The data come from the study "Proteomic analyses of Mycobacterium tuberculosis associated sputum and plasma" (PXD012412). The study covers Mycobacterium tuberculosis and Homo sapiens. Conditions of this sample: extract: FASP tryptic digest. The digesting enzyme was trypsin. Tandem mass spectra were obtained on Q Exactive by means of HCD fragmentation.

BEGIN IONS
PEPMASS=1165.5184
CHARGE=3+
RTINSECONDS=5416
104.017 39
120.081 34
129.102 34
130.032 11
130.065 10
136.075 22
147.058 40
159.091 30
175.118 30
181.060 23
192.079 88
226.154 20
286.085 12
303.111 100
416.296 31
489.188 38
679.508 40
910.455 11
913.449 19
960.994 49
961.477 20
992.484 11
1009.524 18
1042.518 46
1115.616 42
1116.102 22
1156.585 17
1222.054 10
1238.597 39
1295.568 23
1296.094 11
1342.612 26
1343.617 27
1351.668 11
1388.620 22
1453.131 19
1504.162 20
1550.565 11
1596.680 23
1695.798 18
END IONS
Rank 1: C(+71.04)QWTEWFDEDYPKSEQLGGDVESYDKIR (40%)
Observed mass: 3493.533 Da
What each peak is: imm F (120.08) | imm Y (136.08) | a(1) (147.06) | imm W (159.09) | y(1) (175.12) | internal-PK (226.15) | b(2)-NH3 (286.09) | b(2) (303.11) | y(3) (416.30) | b(3) (489.19) | y(7) (910.46) | y(17) 2+ (960.99) | y(8)-NH3 (992.48) | y(8) (1009.52) | y(18) 2+ (1042.52) | y(21) 2+ (1222.05) | y(11) (1238.60) | y(22) 2+ (1295.57) | y(12) (1351.67) | y(23) 2+ (1388.62) | y(24) 2+ (1453.13) | y(15) (1695.80)